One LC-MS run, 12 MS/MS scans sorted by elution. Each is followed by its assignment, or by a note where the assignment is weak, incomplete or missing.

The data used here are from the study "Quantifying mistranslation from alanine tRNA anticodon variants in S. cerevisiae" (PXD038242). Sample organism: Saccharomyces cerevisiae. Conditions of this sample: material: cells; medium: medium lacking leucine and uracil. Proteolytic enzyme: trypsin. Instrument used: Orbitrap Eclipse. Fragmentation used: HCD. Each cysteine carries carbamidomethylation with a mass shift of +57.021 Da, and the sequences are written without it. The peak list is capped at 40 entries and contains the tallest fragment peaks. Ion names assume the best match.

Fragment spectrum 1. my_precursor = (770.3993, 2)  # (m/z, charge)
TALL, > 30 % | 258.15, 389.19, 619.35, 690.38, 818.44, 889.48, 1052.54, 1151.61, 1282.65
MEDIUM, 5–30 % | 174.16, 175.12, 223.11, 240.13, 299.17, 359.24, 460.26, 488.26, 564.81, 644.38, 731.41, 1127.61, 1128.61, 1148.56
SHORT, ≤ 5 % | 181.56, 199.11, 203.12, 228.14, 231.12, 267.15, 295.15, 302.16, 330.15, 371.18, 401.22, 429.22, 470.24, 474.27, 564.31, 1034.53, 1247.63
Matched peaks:
175.12  y1
203.12  internal-MV-CO
231.12  internal-MV
240.13  b2-H2O
258.15  b2
302.16  internal-K(+42.01)M
359.24  y3
371.18  b3-H2O
389.19  b3
401.22  internal-K(+42.01)MV
460.26  a4
470.24  b4-H2O
474.27  y4
488.26  b4
644.38  y5
731.41  y6
818.44  y7
889.48  y8
1034.53  y9-H2O
1052.54  y9
1151.61  y10
1282.65  y11
First choice: SK(+42.01)MVYASSK(+42.01)DALR
Chance of being right: 90%
Calculated mass: 1538.7763 Da; Explained intensity: 73%; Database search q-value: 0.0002; Protein's organism: Saccharomyces cerevisiae; Stretches of unproven order: S1-K2, A11-L12

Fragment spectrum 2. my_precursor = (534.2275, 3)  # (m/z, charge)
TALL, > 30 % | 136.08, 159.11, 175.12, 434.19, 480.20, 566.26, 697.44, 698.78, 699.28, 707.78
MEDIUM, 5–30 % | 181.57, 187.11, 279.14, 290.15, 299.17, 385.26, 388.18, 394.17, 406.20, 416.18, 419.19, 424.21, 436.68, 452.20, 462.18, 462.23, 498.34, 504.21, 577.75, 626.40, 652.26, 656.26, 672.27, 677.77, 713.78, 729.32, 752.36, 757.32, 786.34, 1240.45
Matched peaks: none
First choice: not identified

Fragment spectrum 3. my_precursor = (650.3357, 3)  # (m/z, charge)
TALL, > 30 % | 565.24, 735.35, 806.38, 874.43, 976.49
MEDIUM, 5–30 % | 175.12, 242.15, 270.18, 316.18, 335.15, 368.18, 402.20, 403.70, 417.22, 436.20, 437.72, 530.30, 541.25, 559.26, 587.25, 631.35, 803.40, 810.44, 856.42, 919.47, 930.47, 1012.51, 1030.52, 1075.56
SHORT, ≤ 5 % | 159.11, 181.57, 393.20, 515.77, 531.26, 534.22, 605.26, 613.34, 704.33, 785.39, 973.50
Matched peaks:
175.12  y1
242.15  internal-AK(+42.01)
270.18  b2
316.18  b5++
335.15  y2
368.18  y5++
393.20  b7-H2O++
402.20  b7++
403.70  y6++
417.22  b3
436.20  y3
437.72  b8++
515.77  b10++
530.30  b4
565.24  y4
613.34  b5-H2O
631.35  b5
735.35  y5
785.39  b7-H2O
803.40  b7
806.38  y6
810.44  b8-CH4SO
856.42  b8-H2O
874.43  b8
919.47  y7
973.50  b9
976.49  y8
1012.51  b10-H2O
1030.52  b10
1075.56  y9
First choice: (+42.01)-VKM(+15.99)LTGDAVGIAK(+42.01)ETCR
Chance of being right: 25%
Other contenders: VK(+42.01)M(+15.99)LTGDAVGIAK(+42.01)ETCR, probability 25%
These differ only in where the modification sits.

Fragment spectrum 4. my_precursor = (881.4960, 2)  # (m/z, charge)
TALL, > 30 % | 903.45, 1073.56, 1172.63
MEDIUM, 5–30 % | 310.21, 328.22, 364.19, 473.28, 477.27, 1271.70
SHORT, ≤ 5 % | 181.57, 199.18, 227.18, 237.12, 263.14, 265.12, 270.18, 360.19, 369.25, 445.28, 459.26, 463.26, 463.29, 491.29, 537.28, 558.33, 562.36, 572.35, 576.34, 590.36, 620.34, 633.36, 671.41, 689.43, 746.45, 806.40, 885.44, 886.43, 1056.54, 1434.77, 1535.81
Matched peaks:
199.18  a2
227.18  b2
237.12  internal-TY-CO
263.14  internal-YV
265.12  internal-TY
270.18  internal-VK(+42.01)
310.21  b3-H2O
328.22  b3
364.19  internal-TYV
369.25  internal-VVK(+42.01)
463.26  internal-TYVV
463.29  a4
473.28  b4-H2O
477.27  internal-LTYV
491.29  b4
537.28  y9++
562.36  a5
572.35  b5-H2O
590.36  b5
620.34  y5
671.41  b6-H2O
689.43  b6
806.40  y7
885.44  y8-H2O
886.43  y8-NH3
903.45  y8
1056.54  y9-NH3
1073.56  y9
1172.63  y10
1271.70  y11
1434.77  y12
1535.81  y13
First choice: LLTYVVK(+42.01)PGETSK(+42.01)SR
Chance of being right: 90%
Calculated mass: 1760.9673 Da; Explained intensity: 95%; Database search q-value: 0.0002; Protein's organism: Saccharomyces cerevisiae; Stretches of unproven order: G9-E10, T11-R15

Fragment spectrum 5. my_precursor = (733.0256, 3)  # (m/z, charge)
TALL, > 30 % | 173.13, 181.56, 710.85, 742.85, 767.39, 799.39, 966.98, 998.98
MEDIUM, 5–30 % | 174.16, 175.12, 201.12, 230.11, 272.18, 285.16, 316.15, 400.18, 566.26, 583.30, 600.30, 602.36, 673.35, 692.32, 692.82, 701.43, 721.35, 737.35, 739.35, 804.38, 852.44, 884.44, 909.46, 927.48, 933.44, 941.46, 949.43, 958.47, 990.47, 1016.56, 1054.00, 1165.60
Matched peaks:
173.13  a2
175.12  y1
201.12  b2
285.16  internal-NK(+42.01)
316.15  b3
400.18  internal-DNK(+42.01)
600.30  b5
673.35  b11++
692.32  y10++
692.82  y10++ isotope
710.85  y11-CH4SO++
737.35  y5
742.85  y11++
767.39  y12-CH4SO++
799.39  y12++
804.38  b13++
852.44  y13-CH4SO++
884.44  y13++
909.46  y14-CH4SO++
941.46  y14++
949.43  y7
966.98  y15-CH4SO++
990.47  y15-NH3++
998.98  y15++
First choice: TVDNK(+42.01)ITMFRPDM(+15.99)NMK(+42.01)R
Chance of being right: 45%
Other contenders: TVDNK(+42.01)ITMFRPDMNM(+15.99)K(+42.01)R, probability 25%; TVDNK(+42.01)ITM(+15.99)FRPDMNMK(+42.01)R, probability 20%
These differ only in where the modification sits.
Protein's organism: Saccharomyces cerevisiae

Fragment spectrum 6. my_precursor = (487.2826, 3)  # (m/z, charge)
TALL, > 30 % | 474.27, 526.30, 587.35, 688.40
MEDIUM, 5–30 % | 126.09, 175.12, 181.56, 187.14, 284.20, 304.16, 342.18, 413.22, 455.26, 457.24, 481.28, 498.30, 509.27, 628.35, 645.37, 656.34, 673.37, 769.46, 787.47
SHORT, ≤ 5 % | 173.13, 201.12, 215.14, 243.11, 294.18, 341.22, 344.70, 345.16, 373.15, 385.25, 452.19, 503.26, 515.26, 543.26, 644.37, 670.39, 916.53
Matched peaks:
126.09  K(ac)-NH3 immonium
173.13  internal-VT-CO
175.12  y1
187.14  internal-TL-CO
201.12  internal-VT
215.14  internal-TL
243.11  internal-GNA
284.20  b2
294.18  y4++
304.16  y2
341.22  b3
342.18  internal-K(+42.01)GN
344.70  y5++
385.25  internal-TLK(+42.01)
413.22  internal-K(+42.01)GNA
455.26  b4
457.24  y3-NH3
474.27  y3
481.28  precursor-H2O+++
498.30  a5
509.27  b5-NH3
526.30  b5
587.35  y4
645.37  a6
656.34  b6-NH3
670.39  y5-H2O
673.37  b6
688.40  y5
769.46  y6-H2O
787.47  y6
916.53  y7-H2O
First choice: LK(+42.01)GNAFVTLK(+42.01)ER
Chance of being right: 85%
Calculated mass: 1458.8195 Da; Explained intensity: 92%; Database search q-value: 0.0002; Protein's organism: Saccharomyces cerevisiae; Stretches of unproven order: L1-K2

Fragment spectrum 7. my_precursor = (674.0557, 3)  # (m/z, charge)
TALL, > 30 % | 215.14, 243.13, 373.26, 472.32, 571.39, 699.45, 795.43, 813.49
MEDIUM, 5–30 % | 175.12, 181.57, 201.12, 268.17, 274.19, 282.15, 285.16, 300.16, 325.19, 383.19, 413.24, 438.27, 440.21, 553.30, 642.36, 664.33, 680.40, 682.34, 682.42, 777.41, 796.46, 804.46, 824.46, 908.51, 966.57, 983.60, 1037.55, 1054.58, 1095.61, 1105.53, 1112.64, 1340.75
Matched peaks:
175.12  y1
215.14  a2
243.13  b2
268.17  internal-PK(+42.01)
274.19  y2
282.15  internal-EK(+42.01)-H2O
285.16  internal-K(+42.01)N
300.16  internal-EK(+42.01)
325.19  internal-GPK(+42.01)
373.26  y3
383.19  internal-PK(+42.01)D
413.24  b4
438.27  internal-LGPK(+42.01)
440.21  internal-GPK(+42.01)D
472.32  y4
571.39  y5
680.40  b6
682.42  y6-NH3
699.45  y6
777.41  b7-H2O
795.43  b7
804.46  y13++
813.49  y7
908.51  b8
966.57  y8-NH3
983.60  y8
1037.55  b9
1095.61  y9-NH3
1112.64  y9
1340.75  y11
First choice: IELGPK(+42.01)DIEK(+42.01)NQVVVVR
Chance of being right: 90%
Calculated mass: 2019.1364 Da; Explained intensity: 87%; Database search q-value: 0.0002; Protein's organism: Saccharomyces cerevisiae; Stretches of unproven order: I1-E2, L3-G4, P5-K6

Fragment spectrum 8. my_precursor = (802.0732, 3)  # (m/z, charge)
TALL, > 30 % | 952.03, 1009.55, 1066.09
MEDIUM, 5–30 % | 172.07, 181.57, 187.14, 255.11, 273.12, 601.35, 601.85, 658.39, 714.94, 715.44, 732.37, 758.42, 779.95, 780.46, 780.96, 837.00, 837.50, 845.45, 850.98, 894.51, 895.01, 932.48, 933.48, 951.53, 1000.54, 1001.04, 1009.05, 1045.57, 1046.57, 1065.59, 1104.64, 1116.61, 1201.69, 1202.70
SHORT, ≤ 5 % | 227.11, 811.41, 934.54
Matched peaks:
732.37  b6
811.41  y6
845.45  b7
First choice: K(+42.01)GLYNNIVLSGGSTM(+15.99)FK(+42.01)DFGR
Chance of being right: 40%

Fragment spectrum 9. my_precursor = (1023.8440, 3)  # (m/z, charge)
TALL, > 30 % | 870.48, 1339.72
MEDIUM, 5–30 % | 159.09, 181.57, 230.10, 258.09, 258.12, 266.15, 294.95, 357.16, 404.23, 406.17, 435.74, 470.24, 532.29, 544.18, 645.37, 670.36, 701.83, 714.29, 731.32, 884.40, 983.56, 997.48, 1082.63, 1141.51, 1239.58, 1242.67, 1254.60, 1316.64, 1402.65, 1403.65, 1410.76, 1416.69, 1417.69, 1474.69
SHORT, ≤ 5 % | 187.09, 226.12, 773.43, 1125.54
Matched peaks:
159.09  W immonium
226.12  internal-PQ
230.10  internal-PC-CO
258.09  internal-PC
258.12  b2
357.16  internal-PCV
404.23  y4
406.17  internal-GANY
435.74  y8++
470.24  internal-PCVL
532.29  y5
544.18  internal-PGGCGD
645.37  y6
670.36  y12++
773.43  y7
870.48  y8
983.56  y9
1082.63  y10
1141.51  b10
1242.67  y11
1254.60  b11
1339.72  y12
1410.76  y13
First choice: AWPGGCGDK(+42.01)K(+42.01)LGANYAPCVLPQLQAASR
Chance of being right: 35%

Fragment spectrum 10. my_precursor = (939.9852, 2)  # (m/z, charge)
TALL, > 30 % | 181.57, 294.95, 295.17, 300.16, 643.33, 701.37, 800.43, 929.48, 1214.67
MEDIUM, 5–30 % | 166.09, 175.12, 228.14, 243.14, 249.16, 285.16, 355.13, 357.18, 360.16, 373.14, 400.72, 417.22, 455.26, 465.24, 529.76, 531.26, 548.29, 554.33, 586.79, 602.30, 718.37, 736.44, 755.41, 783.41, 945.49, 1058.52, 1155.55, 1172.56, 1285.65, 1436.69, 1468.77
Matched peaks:
228.14  internal-NL
243.14  internal-LE
285.16  internal-K(+42.01)N
295.17  y2
300.16  internal-LEG
355.13  internal-EEN-H2O
357.18  internal-ENL
373.14  internal-EEN
417.22  b3
455.26  internal-K(+42.01)NK(+42.01)
465.24  b7++
529.76  b8++
531.26  b4
554.33  internal-K(+42.01)NK(+42.01)V
586.79  b9++
602.30  internal-M(+15.99)K(+42.01)NK(+42.01)
643.33  b10++
701.37  b5
736.44  b6-CH4SO
783.41  b6-NH3
800.43  b6
929.48  b7
1058.52  b8
1155.55  b9-NH3
1172.56  b9
1285.65  b10
First choice: VM(+15.99)K(+42.01)NK(+42.01)VEENLEGLYL
Chance of being right: 55%
Other contenders: (+42.01)-VM(+15.99)KNK(+42.01)VEENLEGLYL, probability 15%
These differ only in where the modification sits.

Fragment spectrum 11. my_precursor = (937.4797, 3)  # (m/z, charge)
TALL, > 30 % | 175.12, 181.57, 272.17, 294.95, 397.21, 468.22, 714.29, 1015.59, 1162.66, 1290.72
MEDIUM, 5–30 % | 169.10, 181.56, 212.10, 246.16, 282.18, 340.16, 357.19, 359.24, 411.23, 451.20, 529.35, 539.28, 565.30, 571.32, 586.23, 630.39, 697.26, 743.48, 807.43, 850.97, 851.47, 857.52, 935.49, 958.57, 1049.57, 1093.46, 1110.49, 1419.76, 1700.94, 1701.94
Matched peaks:
169.10  internal-PA
175.12  y1
212.10  internal-PN
246.16  y2
282.18  internal-PAL
340.16  internal-PNQ
359.24  y3
397.21  internal-PEK(+42.01)
411.23  internal-PALE
468.22  internal-PNQQ
529.35  y4
539.28  internal-PALEQ
565.30  internal-PEK(+42.01)PA
586.23  b5
630.39  y5
697.26  b6-NH3
714.29  b6
743.48  y6
850.97  y15++
851.47  y15++ isotope
857.52  y7
958.57  y8
1015.59  y9
1093.46  b9-NH3
1110.49  b9
1162.66  y10
1290.72  y11
1419.76  y12
1700.94  y15
1701.94  y15 isotope
First choice: MDPNQQPEK(+42.01)PALEQFGTNLTK(+42.01)LAR
Chance of being right: 90%
Calculated mass: 2809.4069 Da; Explained intensity: 77%; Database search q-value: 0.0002; Protein's organism: Saccharomyces cerevisiae; Stretches of unproven order: M1-Q5, P7-K9, P10-L12

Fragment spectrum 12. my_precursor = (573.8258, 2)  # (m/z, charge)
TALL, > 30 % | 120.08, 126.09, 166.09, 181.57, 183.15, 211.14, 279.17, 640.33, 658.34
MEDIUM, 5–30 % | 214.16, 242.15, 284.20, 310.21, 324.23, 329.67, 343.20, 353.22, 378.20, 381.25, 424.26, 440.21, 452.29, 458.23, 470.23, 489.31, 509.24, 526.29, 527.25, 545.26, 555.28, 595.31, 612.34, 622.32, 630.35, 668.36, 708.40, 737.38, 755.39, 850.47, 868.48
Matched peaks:
120.08  F immonium
126.09  K(ac)-NH3 immonium
166.09  y1
183.15  internal-IP-CO
211.14  internal-IP
214.16  a2
242.15  b2
279.17  y2
324.23  internal-IPI
329.67  b6++
343.20  b3
378.20  b7++
440.21  b4-H2O
458.23  b4
489.31  y4
527.25  b5-H2O
545.26  b5
630.35  a6
640.33  b6-H2O
658.34  b6
737.38  b7-H2O
755.39  b7
850.47  b8-H2O
868.48  b8
First choice: K(+42.01)ATDSIPIIF
Chance of being right: 90%
Other contenders: (+42.01)-KATDSIPIIF, probability 10%
These differ only in where the modification sits.
Calculated mass: 1145.6332 Da; Explained intensity: 79%; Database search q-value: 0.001; Protein's organism: Saccharomyces cerevisiae; Stretches of unproven order: K1-A2